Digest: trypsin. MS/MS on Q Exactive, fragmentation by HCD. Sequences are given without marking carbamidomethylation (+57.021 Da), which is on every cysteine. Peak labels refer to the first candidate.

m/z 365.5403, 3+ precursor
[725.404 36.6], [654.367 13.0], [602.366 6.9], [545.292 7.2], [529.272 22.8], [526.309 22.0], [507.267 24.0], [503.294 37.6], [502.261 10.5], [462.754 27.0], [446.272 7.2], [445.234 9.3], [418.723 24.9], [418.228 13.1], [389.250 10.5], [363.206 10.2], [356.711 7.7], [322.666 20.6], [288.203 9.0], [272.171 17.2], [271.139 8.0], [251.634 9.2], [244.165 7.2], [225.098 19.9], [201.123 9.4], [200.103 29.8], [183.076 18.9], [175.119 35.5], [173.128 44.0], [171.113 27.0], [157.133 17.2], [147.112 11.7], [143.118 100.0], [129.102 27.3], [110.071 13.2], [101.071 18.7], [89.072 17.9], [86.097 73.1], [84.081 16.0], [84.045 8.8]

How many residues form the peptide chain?
A total of 10 residues.

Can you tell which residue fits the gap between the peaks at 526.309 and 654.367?
A residue mass of 128.059, that of glutamine (Q), matches the observed gap of 128.058.

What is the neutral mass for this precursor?
1093.599 Da, found by subtracting 1.00728 from the m/z and multiplying the difference by 3.

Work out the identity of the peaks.
mz,ion
84.045,Imm-Q-NH3
86.097,Imm-L/I
101.071,Imm-Q
110.071,Imm-H
143.118,a2
171.113,b2
175.119,y1
200.103,int(AQ)
271.139,int(AQA)
288.203,y2
363.206,y6²⁺
389.250,y3
418.228,y7-H2O²⁺
418.723,y7-NH3²⁺
462.754,y8²⁺
526.309,y4
654.367,y5
725.404,y6

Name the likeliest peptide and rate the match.
AVAQAQHTLR
Est. probability: 99%

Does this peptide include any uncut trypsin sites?
There are none.

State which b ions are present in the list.
b2.

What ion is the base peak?
m/z 143.118 represents a2, namely the first 2 residues (AV), charge 1+, minus CO.

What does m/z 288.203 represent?
m/z 288.203 is y2: the last 2 residues (LR), charge 1+.